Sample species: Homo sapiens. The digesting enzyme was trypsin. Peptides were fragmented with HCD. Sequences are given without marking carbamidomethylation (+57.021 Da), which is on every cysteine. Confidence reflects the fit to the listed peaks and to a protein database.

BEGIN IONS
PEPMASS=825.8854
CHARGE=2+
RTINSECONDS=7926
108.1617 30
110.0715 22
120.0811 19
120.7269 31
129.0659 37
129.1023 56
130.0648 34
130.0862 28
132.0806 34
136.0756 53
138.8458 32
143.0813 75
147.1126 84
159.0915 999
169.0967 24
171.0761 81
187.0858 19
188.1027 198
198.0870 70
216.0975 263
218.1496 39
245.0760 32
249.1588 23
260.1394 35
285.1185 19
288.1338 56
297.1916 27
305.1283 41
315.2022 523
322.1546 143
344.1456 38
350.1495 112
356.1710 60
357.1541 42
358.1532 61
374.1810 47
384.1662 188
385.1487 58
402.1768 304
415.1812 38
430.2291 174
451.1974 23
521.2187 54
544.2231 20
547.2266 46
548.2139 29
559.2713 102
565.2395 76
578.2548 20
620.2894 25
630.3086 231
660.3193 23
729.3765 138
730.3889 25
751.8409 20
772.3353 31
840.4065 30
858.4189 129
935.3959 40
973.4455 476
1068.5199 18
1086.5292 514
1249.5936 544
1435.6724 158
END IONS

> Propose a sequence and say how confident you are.
NTWYIDEVAEDPAK (very high)

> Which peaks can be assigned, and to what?
159.0915 imm. W; 1249.5936 y_11; 315.2022 y_3; 1086.5292 y_10; 973.4455 y_9; 402.1768 b_3; 216.0975 b_2; 630.3086 y_6; 188.1027 a_2; 384.1662 b_3-H2O; 430.2291 y_4; 1435.6724 y_12; 322.1546 WY-CO internal; 729.3765 y_7; 858.4189 y_8; 350.1495 WY internal; 559.2713 y_5; 147.1126 y_1; 565.2395 b_4; 198.0870 b_2-H2O; 385.1487 b_3-NH3; 288.1338 TW internal; 129.1023 y_1-H2O; 136.0756 imm. Y; 374.1810 a_3; 547.2266 b_4-H2O; 218.1496 y_2; 344.1456 DEV internal; 415.1812 DEVA internal; 260.1394 TW-CO internal; 245.0760 DE internal; 840.4065 y_8-H2O; 548.2139 b_4-NH3; 130.0862 y_1-NH3; 297.1916 y_3-H2O; 169.0967 PA internal; 451.1974 TWY internal; 660.3193 b_5-H2O; 1068.5199 y_10-H2O

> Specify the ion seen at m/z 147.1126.
Identity of m/z 147.1126: y_1 - the last residue (K), charge 1+.

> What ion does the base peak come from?
The ion at m/z 159.0915 is imm. W, corresponding to the immonium ion of tryptophan.